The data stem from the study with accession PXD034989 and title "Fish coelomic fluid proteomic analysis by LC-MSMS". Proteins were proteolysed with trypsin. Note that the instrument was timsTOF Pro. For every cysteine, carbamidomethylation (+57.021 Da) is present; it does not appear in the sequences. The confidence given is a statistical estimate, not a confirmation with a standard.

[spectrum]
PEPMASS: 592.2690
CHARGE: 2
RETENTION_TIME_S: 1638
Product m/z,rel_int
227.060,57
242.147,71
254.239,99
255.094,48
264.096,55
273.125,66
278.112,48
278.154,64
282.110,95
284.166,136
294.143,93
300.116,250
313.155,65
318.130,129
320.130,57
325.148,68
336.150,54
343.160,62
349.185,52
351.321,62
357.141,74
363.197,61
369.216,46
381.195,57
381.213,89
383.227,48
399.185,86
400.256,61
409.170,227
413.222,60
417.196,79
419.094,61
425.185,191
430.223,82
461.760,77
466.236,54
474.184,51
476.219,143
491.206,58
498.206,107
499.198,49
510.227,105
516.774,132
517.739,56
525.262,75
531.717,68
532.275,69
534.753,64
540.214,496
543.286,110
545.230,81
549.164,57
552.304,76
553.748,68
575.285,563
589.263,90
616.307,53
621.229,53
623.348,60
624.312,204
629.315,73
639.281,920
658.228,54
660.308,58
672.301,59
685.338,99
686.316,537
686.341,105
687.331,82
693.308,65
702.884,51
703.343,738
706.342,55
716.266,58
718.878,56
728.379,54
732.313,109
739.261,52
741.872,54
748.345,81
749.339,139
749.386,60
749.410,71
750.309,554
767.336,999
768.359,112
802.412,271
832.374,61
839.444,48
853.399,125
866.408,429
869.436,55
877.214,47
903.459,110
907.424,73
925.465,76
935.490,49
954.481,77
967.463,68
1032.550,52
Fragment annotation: y2 at 278.154; b3-H2O at 300.116; b3 at 318.130; int. QVD at 343.160; b4-H2O at 399.185; b4 at 417.196; y3 at 425.185; y4-CH4SO at 476.219; y9++ at 534.753; y4 at 540.214; y5-CH4SO at 575.285; y5 at 639.281; y6-CH4SO at 703.343; y6-H2O at 749.339; y6-NH3 at 750.309; y6 at 767.336; y7-CH4SO at 802.412; y7 at 866.408; y8-CH4SO at 903.459; y8 at 967.463
Possible peptides:
* DTTVQVDM(+15.99)MK [0.50]
* DTTVQVDMM(+15.99)K [0.45]
The doubt is over which residue is modified.
Neutral mass: 1182.523 Da